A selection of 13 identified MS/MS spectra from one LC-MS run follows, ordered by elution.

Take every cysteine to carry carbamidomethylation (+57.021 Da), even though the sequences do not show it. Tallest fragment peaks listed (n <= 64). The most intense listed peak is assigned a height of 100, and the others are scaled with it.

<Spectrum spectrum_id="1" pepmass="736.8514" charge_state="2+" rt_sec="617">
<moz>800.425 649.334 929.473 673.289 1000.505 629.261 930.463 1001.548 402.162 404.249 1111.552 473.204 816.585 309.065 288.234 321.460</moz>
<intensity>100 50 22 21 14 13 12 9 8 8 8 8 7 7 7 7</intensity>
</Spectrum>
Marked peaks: 402.162 internal-ASDQ; 404.249 y4; 473.204 b5; 673.289 b7; 800.425 y8; 929.473 y9; 1000.505 y10; 1111.552 y11-NH3
Call: AASDQAEPANNVGTK (0.90)
Calculated mass: 1471.6903 Da; Matched intensity: 63%

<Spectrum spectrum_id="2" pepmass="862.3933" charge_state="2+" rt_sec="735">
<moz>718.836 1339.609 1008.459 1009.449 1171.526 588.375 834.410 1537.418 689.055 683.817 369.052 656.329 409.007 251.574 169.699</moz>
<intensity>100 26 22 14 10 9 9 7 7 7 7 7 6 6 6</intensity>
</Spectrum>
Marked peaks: 718.836 y15^2; 1008.459 y11; 1171.526 y12; 1339.609 y14
Call: ESAPPAYSSSGTQEAGGK (0.90)
Calculated mass: 1722.7697 Da; Matched intensity: 65%; Source protein: Membrane protein of ER body-like protein isoform X1 (LOC104242138, A0A1U7Y0K2)

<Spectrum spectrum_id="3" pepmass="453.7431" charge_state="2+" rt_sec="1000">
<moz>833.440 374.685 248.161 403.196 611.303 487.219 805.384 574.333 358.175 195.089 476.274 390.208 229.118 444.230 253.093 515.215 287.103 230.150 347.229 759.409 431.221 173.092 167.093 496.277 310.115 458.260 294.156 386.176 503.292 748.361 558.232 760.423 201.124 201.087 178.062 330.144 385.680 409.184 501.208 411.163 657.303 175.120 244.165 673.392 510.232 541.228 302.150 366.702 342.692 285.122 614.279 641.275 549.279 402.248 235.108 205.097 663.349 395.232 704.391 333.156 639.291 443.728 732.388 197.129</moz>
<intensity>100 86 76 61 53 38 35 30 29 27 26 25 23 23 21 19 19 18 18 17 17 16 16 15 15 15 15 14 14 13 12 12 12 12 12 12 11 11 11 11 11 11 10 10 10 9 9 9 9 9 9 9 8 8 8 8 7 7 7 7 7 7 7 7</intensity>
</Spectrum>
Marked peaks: 175.120 y1; 205.097 b2; 333.156 b3; 342.692 y7-H2O^2; 386.176 b4-H2O; 390.208 y4; 503.292 y5; 574.333 y6; 759.409 y8
Call: FGQALSAGR (0.90)
Calculated mass: 905.4719 Da; Matched intensity: 11%

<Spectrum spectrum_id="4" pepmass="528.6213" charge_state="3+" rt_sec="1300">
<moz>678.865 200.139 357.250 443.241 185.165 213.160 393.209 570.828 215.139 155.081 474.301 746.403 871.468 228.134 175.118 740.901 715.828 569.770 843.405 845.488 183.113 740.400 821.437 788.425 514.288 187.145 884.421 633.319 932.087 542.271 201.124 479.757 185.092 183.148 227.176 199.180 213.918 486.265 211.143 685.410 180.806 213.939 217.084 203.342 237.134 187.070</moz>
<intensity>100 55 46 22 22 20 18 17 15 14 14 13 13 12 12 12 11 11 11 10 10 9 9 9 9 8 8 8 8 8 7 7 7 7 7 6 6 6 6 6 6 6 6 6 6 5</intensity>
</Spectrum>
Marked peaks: 175.118 y1; 200.139 a2; 228.134 b2; 474.301 y4; 486.265 internal-SEIR; 514.288 y9^2; 570.828 y10^2; 678.865 y12^2; 871.468 y8
Call: NISEIRPGQDVTVR (0.90)
Calculated mass: 1582.8427 Da; Matched intensity: 37%

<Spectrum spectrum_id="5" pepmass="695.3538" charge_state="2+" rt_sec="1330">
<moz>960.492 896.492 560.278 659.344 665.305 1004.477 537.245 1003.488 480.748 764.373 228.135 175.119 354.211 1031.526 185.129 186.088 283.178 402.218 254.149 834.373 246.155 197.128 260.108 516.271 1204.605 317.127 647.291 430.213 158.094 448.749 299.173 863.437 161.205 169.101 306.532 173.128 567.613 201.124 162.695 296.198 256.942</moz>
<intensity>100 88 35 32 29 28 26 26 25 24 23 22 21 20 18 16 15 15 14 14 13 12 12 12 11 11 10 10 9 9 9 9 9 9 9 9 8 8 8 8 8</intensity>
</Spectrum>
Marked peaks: 158.094 y1-NH3; 175.119 y1; 186.088 internal-QG; 197.128 internal-PV; 228.135 b3; 260.108 internal-GMA; 296.198 internal-PVV; 402.218 a5; 430.213 b5; 448.749 y9-CH4SO^2; 480.748 y9^2; 516.271 y10^2; 537.245 y5; 647.291 y6-H2O; 665.305 y6; 764.373 y7; 863.437 y8; 896.492 y9-CH4SO; 960.492 y9; 1031.526 y10
Call: GIGMAPVVQGGM[Oxidation]TR (0.99)
Calculated mass: 1388.6904 Da; Matched intensity: 60%; Source protein: Protein PLANT CADMIUM RESISTANCE 2 (LOC107811547, A0A1S4BT66)

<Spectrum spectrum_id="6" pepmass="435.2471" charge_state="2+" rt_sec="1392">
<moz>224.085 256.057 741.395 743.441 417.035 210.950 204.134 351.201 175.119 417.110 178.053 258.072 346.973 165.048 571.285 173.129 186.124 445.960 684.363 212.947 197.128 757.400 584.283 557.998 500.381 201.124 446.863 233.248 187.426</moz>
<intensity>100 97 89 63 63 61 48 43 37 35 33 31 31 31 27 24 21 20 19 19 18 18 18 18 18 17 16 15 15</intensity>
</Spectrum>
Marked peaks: 186.124 b2; 204.134 y2; 351.201 y3; 571.285 y5; 684.363 y6; 741.395 y7
Call: KGLGYFGK (0.98)
Calculated mass: 868.4807 Da; Matched intensity: 24%; Source protein: ATP synthase subunit a, chloroplastic (atpI, Q3C1H1)

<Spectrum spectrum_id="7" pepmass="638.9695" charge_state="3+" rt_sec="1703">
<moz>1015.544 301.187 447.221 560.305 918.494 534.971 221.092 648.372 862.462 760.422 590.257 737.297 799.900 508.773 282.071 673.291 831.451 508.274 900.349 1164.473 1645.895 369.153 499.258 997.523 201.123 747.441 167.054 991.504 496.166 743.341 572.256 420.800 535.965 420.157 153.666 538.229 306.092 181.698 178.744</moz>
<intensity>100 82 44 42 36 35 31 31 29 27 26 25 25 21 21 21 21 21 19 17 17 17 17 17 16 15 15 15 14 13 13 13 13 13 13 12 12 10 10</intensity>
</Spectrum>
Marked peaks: 201.123 internal-SL; 420.157 internal-M[Oxidation]GTN; 447.221 y4; 508.274 y10^2; 508.773 y10^2 M+1; 560.305 y5; 572.256 b6-H2O; 590.257 b6; 737.297 b7; 760.422 y7; 831.451 y8; 900.349 b8; 918.494 y9; 997.523 y10-H2O; 1015.544 y10
Call: LGM[Oxidation]GTNM[Oxidation]YPSASLLGQDK (0.90)
Calculated mass: 1913.8863 Da; Matched intensity: 47%

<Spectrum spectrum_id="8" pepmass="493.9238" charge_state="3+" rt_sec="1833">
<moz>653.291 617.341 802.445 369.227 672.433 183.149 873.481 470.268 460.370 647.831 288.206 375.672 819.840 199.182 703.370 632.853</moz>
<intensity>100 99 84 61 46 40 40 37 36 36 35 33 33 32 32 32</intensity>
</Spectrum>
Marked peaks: 369.227 y3; 375.672 b7^2; 470.268 y4; 617.341 y5; 653.291 b6
Call: DHESLAPIFTPPR (0.90)
Calculated mass: 1478.7518 Da; Matched intensity: 43%

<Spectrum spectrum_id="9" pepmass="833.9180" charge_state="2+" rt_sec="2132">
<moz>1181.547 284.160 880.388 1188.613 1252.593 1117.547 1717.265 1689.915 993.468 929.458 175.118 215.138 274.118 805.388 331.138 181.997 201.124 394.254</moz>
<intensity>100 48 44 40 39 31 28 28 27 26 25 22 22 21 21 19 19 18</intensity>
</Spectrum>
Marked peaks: 175.118 y1; 201.124 internal-SL; 215.138 b2; 284.160 b3-H2O; 880.388 y7; 993.468 y8; 1117.547 y10-CH4SO; 1181.547 y10; 1252.593 y11
Call: LTSLASTLM[Oxidation]SDLQDR (0.90)
Calculated mass: 1665.8244 Da; Matched intensity: 61%

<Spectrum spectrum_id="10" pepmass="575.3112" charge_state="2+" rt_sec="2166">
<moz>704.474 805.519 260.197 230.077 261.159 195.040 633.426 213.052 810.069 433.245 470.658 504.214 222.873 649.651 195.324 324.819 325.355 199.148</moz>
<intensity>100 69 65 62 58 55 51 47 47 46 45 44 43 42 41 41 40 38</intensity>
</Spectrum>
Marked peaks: 213.052 b2-NH3; 230.077 b2; 260.197 y2; 261.159 internal-LF; 433.245 internal-TALF; 633.426 y5; 704.474 y6; 805.519 y7
Call: DNDTALFILK (0.99)
Calculated mass: 1148.6077 Da; Matched intensity: 53%

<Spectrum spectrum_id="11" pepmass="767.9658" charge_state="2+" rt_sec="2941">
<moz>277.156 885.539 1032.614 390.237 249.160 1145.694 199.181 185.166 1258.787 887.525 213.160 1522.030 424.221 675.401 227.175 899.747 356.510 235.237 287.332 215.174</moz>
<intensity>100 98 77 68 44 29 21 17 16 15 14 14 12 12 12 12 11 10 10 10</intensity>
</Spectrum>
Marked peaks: 199.181 internal-LI-CO; 227.175 internal-LI; 249.160 a2; 277.156 b2; 390.237 b3; 675.401 y6; 885.539 y8; 1032.614 y9; 1145.694 y10; 1258.787 y11
Call: LYLIFPLSSQIIK (0.90)
Calculated mass: 1533.9171 Da; Matched intensity: 79%

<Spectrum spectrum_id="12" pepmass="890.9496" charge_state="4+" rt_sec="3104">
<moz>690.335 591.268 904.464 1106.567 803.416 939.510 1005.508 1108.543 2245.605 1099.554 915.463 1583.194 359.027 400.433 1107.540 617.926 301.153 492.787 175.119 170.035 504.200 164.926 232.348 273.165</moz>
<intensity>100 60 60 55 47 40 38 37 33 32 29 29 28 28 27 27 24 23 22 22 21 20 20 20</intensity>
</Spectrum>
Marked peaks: 175.119 y1; 301.153 b3; 591.268 y4; 690.335 y5; 803.416 y6; 904.464 y7; 939.510 b9-H2O; 1005.508 y8; 1106.567 y9
Call: NSVELLTTVLSSSPQQDALQDDLTTTLVQQCR (0.90)
Calculated mass: 3559.7676 Da; Matched intensity: 53%; Source protein: TOM1-like protein 2 (LOC107817777, A0A1S4CDB0)

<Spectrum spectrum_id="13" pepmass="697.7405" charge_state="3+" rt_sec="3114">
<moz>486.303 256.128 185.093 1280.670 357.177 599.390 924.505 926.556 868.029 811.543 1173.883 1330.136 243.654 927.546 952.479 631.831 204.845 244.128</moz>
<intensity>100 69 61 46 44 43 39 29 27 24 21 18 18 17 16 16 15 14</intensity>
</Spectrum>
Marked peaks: 185.093 b2; 243.654 y4^2; 244.128 internal-KD; 256.128 b3; 357.177 b4; 486.303 y4; 599.390 y5; 631.831 b12-H2O^2; 811.543 y7; 868.029 y15^2; 926.556 y8; 1280.670 b12
Call: [Acetyl]-AAATPLLKDELDIVIPTIR (0.90)
Calculated mass: 2090.1987 Da; Matched intensity: 80%

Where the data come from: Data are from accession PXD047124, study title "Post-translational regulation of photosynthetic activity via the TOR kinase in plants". Organism(s): Nicotiana benthamiana. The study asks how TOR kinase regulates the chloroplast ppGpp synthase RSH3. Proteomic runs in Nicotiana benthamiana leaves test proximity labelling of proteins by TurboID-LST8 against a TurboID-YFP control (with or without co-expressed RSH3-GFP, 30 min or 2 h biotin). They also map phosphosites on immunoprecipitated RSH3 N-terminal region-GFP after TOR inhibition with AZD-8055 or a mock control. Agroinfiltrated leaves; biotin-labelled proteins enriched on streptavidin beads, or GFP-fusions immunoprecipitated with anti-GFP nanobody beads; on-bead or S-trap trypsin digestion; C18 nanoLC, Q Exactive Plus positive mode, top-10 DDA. Sample conditions: material: leaf; treatment: biotin labelling; extract: streptavidin enrichment of biotinylated proteins. Digestion was done with trypsin. Fragmentation by HCD.